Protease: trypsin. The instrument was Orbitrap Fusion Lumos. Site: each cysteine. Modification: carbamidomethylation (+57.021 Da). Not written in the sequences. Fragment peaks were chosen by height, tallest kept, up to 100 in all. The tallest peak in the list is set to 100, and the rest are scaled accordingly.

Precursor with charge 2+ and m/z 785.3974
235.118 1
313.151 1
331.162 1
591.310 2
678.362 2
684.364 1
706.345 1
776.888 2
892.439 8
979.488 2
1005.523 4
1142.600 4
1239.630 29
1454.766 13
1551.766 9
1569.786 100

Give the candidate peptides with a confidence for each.
- N(+0.98)SKPHISVDTSQGAK | almost certain

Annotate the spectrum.
ion	m/z
b_3-H2O	313.151
b_3	331.162
y_6	591.310
b_6	678.362
y_13++	684.364
y_7	706.345
p-NH3++	776.888
y_9	892.439
b_9	979.488
y_10	1005.523
y_11	1142.600
y_12	1239.630
y_14	1454.766
p	1569.786

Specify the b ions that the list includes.
b3, b6 and b9.

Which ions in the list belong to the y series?
y6, y7, y9, y10, y11, y12, y13 and y14.

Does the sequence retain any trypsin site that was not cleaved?
No.